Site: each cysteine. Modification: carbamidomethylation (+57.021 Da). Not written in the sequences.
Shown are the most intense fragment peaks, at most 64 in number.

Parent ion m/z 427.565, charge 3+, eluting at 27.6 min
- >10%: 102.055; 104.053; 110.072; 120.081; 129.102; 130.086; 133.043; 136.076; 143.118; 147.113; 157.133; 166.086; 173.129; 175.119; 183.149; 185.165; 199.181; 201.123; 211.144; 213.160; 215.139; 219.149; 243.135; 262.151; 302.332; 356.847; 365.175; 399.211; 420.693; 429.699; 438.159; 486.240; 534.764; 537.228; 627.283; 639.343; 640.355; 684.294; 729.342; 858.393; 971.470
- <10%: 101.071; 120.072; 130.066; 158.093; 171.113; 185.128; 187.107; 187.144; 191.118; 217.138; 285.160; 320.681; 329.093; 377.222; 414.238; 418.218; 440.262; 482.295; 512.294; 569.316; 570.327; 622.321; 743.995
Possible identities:
1. LVPLEGCIHSR 0.98
Modified residues: only the fixed ones; Molecular formula: C55H93N17O16S; Monoisotopic mass: 1279.6707 Da; Bond coverage: 8 of 10; Taxon: Giardia duodenalis; Neutral mass: 1279.673 Da; Order not fixed by the main ion series: L1-V2, G6-C7
Interpreted peaks: imm(E) = 102.055, imm(H) = 110.072, imm(C(cam)) = 133.043, y1-NH3 = 158.093, y1 = 175.119, a2 = 185.165, b2 = 213.160, y2 = 262.151, y9^3 = 356.847, y6^2 = 365.175, y3 = 399.211, y7-H2O^2 = 420.693, y7^2 = 429.699, y8^2 = 486.240, y4 = 512.294, y9^2 = 534.764, y6 = 729.342, y7 = 858.393, y8 = 971.470

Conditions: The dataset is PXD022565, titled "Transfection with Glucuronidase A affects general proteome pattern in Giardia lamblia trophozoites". Sample: Giardia duodenalis assemblage B. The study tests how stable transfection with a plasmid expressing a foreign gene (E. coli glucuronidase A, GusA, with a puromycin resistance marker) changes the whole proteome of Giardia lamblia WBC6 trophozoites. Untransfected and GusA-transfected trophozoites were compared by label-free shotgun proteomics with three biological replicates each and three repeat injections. The sample: strain: WBC6; material: trophozoites; genotype: wild type (untransfected); medium: modified TYI-S-33. The digesting enzyme was trypsin. Fragmentation was carried out by HCD, with Q Exactive HF as the instrument.